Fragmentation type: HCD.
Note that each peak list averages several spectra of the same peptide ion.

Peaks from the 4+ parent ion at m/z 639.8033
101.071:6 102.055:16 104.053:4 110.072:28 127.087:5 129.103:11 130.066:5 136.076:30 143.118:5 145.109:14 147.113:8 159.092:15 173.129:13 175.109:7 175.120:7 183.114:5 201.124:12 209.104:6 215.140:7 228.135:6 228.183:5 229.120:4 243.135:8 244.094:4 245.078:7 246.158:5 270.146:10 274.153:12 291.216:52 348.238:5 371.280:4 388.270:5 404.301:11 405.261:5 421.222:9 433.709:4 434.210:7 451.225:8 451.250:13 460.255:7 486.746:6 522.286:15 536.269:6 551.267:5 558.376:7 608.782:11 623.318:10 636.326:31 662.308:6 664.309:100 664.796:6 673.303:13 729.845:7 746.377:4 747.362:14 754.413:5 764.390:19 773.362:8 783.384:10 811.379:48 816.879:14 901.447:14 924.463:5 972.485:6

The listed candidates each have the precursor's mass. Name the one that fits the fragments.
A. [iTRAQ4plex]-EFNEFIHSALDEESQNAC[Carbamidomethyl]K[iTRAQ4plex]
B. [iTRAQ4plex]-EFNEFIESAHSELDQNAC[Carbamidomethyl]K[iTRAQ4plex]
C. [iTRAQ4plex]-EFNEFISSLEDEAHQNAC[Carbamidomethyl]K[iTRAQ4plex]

C

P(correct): 0.99
Fragment assignments: 101.071 = imm(Q); 102.055 = imm(E); 110.072 = imm(H); 145.109 = whole tag; 173.129 = internal-IS-CO; 183.114 = internal-IS-H2O; 201.124 = internal-IS; 209.104 = internal-AH; 215.140 = internal-LE-CO; 243.135 = internal-LE; 244.094 = internal-NE; 245.078 = internal-ED; 246.158 = a1; 274.153 = b1; 291.216 = y1; 421.222 = b2; 451.225 = y6++; 451.250 = y2; 486.746 = y7++; 522.286 = y3; 551.267 = y8++; 608.782 = y9++; 636.326 = y4; 664.309 = b4; 664.796 = y10-NH3++; 673.303 = y10++; 729.845 = y11++; 747.362 = y5-NH3; 764.390 = y5; 773.362 = y12++; 783.384 = a5; 811.379 = b5; 816.879 = y13++; 901.447 = y6; 924.463 = b6; 972.485 = y7